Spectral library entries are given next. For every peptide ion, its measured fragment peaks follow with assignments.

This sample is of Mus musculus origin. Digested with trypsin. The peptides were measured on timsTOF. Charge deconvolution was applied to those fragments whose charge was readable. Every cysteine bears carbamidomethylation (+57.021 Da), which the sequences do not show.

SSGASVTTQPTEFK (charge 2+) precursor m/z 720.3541
101.07, 2 immonium Q
110.07, 3
120.08, 2 immonium F
129.07, 2
129.10, 11 y1-H2O
130.09, 4 y1-NH3
136.08, 4
143.12, 2
147.08, 2 a2
147.11, 9 y1
152.06, 3
157.06, 2 b2-H2O
157.13, 2
173.13, 2
175.07, 2 b2
175.12, 2
181.06, 2
183.15, 16
185.09, 4
185.13, 2
187.14, 2
189.09, 2
198.09, 5 int SGA-H2O
199.11, 2
200.14, 2
201.12, 2
204.13, 2
211.14, 6
214.08, 7 b3-H2O
215.14, 2
216.10, 3 int SGA
217.08, 5
227.10, 2
228.13, 3
230.15, 4
232.09, 6 b3
248.16, 16
249.16, 2
275.13, 2 a4
276.15, 2
285.12, 2 b4-H2O
294.18, 3 y2
303.13, 3 b4
314.13, 6
330.16, 4
349.21, 7
372.12, 3
455.16, 6
457.28, 2
462.29, 6
473.17, 5
538.20, 2
556.21, 9
621.32, 14 y5
684.30, 2
702.31, 6
732.36, 2 y6-NH3
787.39, 3
850.43, 4 y7
951.48, 13 y8
1013.49, 37
1050.55, 3 y9
1137.58, 8 y10
1438.62, 100
Probability correct: 0.99

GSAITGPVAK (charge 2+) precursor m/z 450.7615
63.87, 30
63.88, 13
63.88, 5
69.05, 2
70.07, 34 immonium P
72.08, 16 immonium V
74.06, 4 immonium T
84.05, 6
84.08, 15 immonium K-NH3
86.10, 100 immonium L/I
87.06, 2
88.04, 2
99.06, 5
101.07, 5
102.06, 3
110.07, 11
115.09, 2
117.07, 12 a2
120.08, 4
127.05, 3 b2-H2O
129.10, 18 y1-H2O
130.09, 8 y1-NH3
133.04, 2
136.08, 4
141.10, 2
143.12, 4
145.06, 12 b2
147.08, 2
147.11, 13 y1
153.07, 10
156.08, 2
157.13, 29 int AI-CO
159.08, 3 int SA
169.13, 9 int PV-CO
175.12, 11
185.13, 7 int AI
187.14, 3 int IT-CO
197.13, 4 int PV
198.09, 70 b3-H2O
201.12, 2 y2-NH3
204.13, 2
215.14, 8 int IT
216.10, 20 b3
218.15, 18 y2
226.12, 3
244.13, 11
254.15, 7 int GPV
256.13, 3 int TGP
283.18, 3
299.13, 3
301.19, 10
325.19, 4 int GPVA
327.20, 10
355.20, 4 int TGPV
408.22, 2
414.27, 9 y4
426.24, 7
471.29, 32 y5
539.31, 2
572.34, 94 y6
603.31, 2
685.42, 20 y7
756.46, 10 y8
780.50, 8
Probability correct: 0.99

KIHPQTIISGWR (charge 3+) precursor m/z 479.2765
101.07, 31 immonium Q
102.06, 15
110.07, 57 immonium H
115.09, 8
120.08, 100
127.09, 5
129.10, 73
130.07, 12
130.09, 24
133.04, 7
136.08, 56
141.10, 5
143.12, 43
147.11, 32
156.08, 7
158.09, 9 y1-NH3
159.09, 22 immonium W
171.11, 8
173.13, 14
175.12, 46 y1
185.09, 9
185.13, 8
185.16, 23
187.14, 17
191.12, 15
193.10, 9
197.13, 7
198.09, 14
199.18, 24
201.12, 18
203.10, 5
203.12, 29
203.14, 10
213.09, 5
213.16, 11
215.14, 14
226.12, 15
227.18, 7
231.11, 18
243.13, 5
244.17, 4
249.16, 20
260.20, 7
277.16, 13
288.20, 9
309.16, 5 int PQT-H2O
327.17, 11 int PQT
344.20, 5 b6-H2O²⁺
361.23, 10 b3-H2O
379.25, 18 b3
395.75, 6
418.22, 16 y3
502.33, 9
505.25, 77 y4
516.31, 5
528.29, 4
552.31, 17
618.34, 63 y5
663.35, 6
705.40, 8 b6
729.43, 43
731.41, 9 y6
733.38, 11
832.46, 13 y7
Probability correct: 0.99